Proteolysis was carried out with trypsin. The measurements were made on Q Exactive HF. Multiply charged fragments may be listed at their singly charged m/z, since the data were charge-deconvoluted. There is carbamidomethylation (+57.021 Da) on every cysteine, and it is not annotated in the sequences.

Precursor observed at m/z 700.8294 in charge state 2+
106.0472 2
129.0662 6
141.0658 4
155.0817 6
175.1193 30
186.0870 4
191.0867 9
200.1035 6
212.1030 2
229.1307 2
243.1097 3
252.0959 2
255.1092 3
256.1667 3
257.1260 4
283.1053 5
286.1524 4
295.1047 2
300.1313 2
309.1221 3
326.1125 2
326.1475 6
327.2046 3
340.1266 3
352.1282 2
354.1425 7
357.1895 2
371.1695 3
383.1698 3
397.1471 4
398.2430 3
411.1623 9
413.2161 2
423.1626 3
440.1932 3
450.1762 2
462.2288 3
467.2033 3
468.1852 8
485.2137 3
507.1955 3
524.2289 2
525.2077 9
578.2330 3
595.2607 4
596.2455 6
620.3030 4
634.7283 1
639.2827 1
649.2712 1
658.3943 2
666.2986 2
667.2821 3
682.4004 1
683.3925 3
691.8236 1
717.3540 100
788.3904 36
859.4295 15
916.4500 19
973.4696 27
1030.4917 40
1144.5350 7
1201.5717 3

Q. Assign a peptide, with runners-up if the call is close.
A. AGAGNGGGAAPGTTADR [high]

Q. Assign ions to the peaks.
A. y1 +R 175.1193; y4 +TAD 462.2288; y6 +GT 620.3030; y7 +P 717.3540; y8 +A 788.3904; y9 +A 859.4295; y10 +G 916.4500; y11 +G 973.4696; y12 +G 1030.4917; y13 +N 1144.5350; y14 +G 1201.5717; b2 +AG 129.0662; b3 +A 200.1035; b4 +G 257.1260; b5 +N 371.1695; b7 +GG 485.2137; b5-NH3 354.1425; b6-NH3 411.1623; b7-H2O 467.2033; b7-NH3 468.1852; b8-H2O 524.2289; b8-NH3 525.2077; b9-H2O 595.2607; b9-NH3 596.2455; b10-H2O 666.2986; b10-NH3 667.2821; a4 229.1307; p-H2O^2 691.8236; internal-PG 155.0817; internal-GAG 186.0870; internal-AGN 243.1097; internal-GAGN 300.1313